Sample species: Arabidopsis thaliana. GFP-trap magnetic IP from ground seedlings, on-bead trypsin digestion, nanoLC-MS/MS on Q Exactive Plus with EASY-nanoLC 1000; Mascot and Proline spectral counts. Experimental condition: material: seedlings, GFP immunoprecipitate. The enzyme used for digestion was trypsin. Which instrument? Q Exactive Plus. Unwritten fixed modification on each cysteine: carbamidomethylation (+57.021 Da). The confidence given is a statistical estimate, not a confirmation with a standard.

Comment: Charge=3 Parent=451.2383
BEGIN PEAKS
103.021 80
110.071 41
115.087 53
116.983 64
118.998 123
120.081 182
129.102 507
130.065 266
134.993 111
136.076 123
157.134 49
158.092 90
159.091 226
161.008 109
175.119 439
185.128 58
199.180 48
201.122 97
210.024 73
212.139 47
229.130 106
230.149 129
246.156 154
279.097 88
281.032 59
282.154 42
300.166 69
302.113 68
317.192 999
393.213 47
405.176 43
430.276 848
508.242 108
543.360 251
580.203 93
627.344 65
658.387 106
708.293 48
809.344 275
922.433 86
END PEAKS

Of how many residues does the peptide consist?
11 residues long.

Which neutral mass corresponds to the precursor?
Subtract 1.00728 from the m/z and multiply the result by 3: 1350.693 Da.

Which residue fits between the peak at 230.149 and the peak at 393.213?
Gap of 163.064 observed, consistent with residue mass 163.063 for tyrosine (Y).

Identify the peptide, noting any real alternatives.
TKYDWDLLAAR
Conf.: almost certain

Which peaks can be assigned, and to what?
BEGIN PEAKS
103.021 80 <?>
110.071 41 <?>
115.087 53 <?>
116.983 64 <?>
118.998 123 <?>
120.081 182 <?>
129.102 507 <?>
130.065 266 <?>
134.993 111 <?>
136.076 123 <immonium Y>
157.134 49 <internal LA-CO>
158.092 90 <y1-NH3>
159.091 226 <immonium W>
161.008 109 <?>
175.119 439 <y1>
185.128 58 <internal LA>
199.180 48 <?>
201.122 97 <?>
210.024 73 <?>
212.139 47 <b2-H2O>
229.130 106 <y2-NH3>
230.149 129 <b2>
246.156 154 <y2>
279.097 88 <internal YD>
281.032 59 <?>
282.154 42 <?>
300.166 69 <y3-NH3>
302.113 68 <internal DW>
317.192 999 <y3>
393.213 47 <b3>
405.176 43 <b6²⁺>
430.276 848 <y4>
508.242 108 <b4>
543.360 251 <y5>
580.203 93 <internal YDWD>
627.344 65 <?>
658.387 106 <y6>
708.293 48 <?>
809.344 275 <b6>
922.433 86 <b7>
END PEAKS

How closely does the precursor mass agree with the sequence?
Taking 451.2383 as the calculated m/z, the error equals -0.1 ppm.

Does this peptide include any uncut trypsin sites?
1: after K2.

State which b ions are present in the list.
b2, b3, b4, b6 and b7.

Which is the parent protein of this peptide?
110 kDa U5 small nuclear ribonucleoprotein component CLO (CLO, Q9LNC5), residues 734 to 744; number of other genes with the same peptide: 8.